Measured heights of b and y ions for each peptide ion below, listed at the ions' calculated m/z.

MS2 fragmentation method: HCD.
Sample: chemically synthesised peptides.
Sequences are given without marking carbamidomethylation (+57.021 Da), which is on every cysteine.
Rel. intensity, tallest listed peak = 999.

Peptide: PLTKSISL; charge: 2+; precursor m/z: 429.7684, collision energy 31
132.1019	689	y1+
211.1441	490	b2+
219.1339	899	y2+
264.1630	30	b5++
312.1918	200	b3+
320.7050	60	b6++
332.2180	70	y3+
364.2211	60	b7++
419.2500	30	y4+
440.2867	110	b4+
527.3188	260	b5+
547.3450	230	y5+
640.4028	90	b6+
648.3926	999	y6+
727.4349	170	b7+
761.4767	470	y7+

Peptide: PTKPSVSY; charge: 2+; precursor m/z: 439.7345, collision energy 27
182.0812	939	y1+
199.1077	150	b2+
269.1132	999	y2+
305.6816	60	b6++
327.2027	360	b3+
349.1976	190	b7++
368.1816	20	y3+
511.2875	40	b5+
552.2664	330	y5+
610.3559	410	b6+
680.3614	370	y6+
697.3879	300	b7+
781.4091	629	y7+

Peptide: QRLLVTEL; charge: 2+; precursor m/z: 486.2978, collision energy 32
132.1019	539	y1+
256.1712	50	b4++
261.1445	80	y2+
285.1670	90	b2+
305.7054	30	b5++
356.2292	60	b6++
362.1922	100	y3+
398.2510	90	b3+
420.7505	30	b7++
511.3351	609	b4+
610.4035	999	b5+
711.4512	669	b6+
840.4938	869	b7+